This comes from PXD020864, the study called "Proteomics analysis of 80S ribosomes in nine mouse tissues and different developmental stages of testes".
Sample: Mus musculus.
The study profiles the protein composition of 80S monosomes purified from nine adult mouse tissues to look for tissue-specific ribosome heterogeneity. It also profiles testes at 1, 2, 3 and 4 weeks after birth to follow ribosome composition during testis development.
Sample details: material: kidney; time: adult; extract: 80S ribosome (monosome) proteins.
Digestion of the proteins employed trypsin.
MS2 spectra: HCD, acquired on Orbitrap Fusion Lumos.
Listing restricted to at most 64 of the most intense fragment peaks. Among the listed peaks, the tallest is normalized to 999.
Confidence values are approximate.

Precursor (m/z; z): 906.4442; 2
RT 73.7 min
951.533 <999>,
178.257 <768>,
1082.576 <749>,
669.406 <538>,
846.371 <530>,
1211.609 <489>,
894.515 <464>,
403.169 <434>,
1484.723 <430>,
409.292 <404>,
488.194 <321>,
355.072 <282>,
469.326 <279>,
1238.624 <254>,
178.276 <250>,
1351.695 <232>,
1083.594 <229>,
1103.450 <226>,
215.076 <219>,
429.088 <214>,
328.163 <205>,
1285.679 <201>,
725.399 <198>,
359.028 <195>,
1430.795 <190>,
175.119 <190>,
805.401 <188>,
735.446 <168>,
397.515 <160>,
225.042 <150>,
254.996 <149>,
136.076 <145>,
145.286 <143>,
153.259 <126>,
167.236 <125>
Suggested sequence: [Carbamyl]-NGIC[Carbamidomethyl]LEMGPQPQGVLR
Match confidence: moderate, 80%
Measured neutral mass: 1810.874 Da
Peaks accounted for:
951.533 <999> y9,
178.257 <768> unknown,
1082.576 <749> y10,
669.406 <538> y6,
846.371 <530> unknown,
1211.609 <489> y11,
894.515 <464> y8,
403.169 <434> unknown,
1484.723 <430> y13,
409.292 <404> unknown,
488.194 <321> b4,
355.072 <282> unknown,
469.326 <279> unknown,
1238.624 <254> unknown,
178.276 <250> unknown,
1351.695 <232> unknown,
1083.594 <229> unknown,
1103.450 <226> unknown,
215.076 <219> b2,
429.088 <214> unknown,
328.163 <205> b3,
1285.679 <201> unknown,
725.399 <198> unknown,
359.028 <195> unknown,
1430.795 <190> unknown,
175.119 <190> y1,
805.401 <188> unknown,
735.446 <168> unknown,
397.515 <160> unknown,
225.042 <150> unknown,
254.996 <149> unknown,
136.076 <145> unknown,
145.286 <143> unknown,
153.259 <126> unknown,
167.236 <125> unknown